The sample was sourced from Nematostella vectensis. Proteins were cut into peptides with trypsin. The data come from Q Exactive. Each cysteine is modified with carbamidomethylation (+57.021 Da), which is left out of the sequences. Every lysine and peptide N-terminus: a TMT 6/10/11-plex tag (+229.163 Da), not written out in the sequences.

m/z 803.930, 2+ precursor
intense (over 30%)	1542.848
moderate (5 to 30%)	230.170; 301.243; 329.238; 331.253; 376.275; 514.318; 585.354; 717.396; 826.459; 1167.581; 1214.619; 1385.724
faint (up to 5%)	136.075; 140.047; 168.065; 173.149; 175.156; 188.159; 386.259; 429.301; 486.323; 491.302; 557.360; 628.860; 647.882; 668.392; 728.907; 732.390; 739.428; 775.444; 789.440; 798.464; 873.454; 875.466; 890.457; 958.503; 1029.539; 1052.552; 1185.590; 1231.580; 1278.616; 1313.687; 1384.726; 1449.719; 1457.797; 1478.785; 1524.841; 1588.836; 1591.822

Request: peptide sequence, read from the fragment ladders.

Precursor m/z 803.930, charge 2+, neutral mass 1605.845 Da.

For the y series, read from the C-terminus and start from water plus a proton (19.018):
y1 376.275: +357.257 = K(+229.16)
y2 491.302: +115.027 = D
y4 717.396: +226.094 = a gap that could be E + P
y6 875.466: +158.070 = a gap that could be A + S, or G + T
y? 1278.616: +403.150 = residues left unassigned
Remainder from the last y ion to MH+: 328.24 = V with the terminal +229.16

The b series goes from the N-terminus, and its starting value is a proton (1.007):
b1 329.238: +328.231 = V with the terminal +229.16
b2 386.259: +57.021 = G
b3 514.318: +128.059 = Q
b4 585.354: +71.036 = A
b5 732.390: +147.036 = M(+15.99)
b7 890.457: +158.067 = a gap that could be A + S, or G + T
b? 1231.580: +341.123 = residues left unassigned
Going from the last b ion to the whole peptide (MH+ minus water): 357.26 = K(+229.16)

These singly charged ions give only part of the sequence: VGQAM[+15.9949]<gap 158.067><gap 226.094>DK.

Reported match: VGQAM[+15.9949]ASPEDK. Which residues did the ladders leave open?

158.067 = AS (calculated 158.069)
226.094 = PE (calculated 226.095)
Peptide mass: 1605.844 Da (calculated).

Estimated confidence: very strong
Marked peaks:
cleaved tag: 230.170
a1: 301.243
b1: 329.238
y1: 376.275
b2: 386.259
a3: 486.323
y2: 491.302
b3: 514.318
a4: 557.360
b4: 585.354
b5-CH4SO: 668.392
y4: 717.396
b5: 732.390
b6-CH4SO: 739.428
b7-CH4SO: 826.459
y6: 875.466
b7: 890.457
y7-CH4SO: 958.503
y8-CH4SO: 1029.539
b9-CH4SO: 1052.552
b10-CH4SO: 1167.581
y10-CH4SO: 1214.619
b10: 1231.580
y10: 1278.616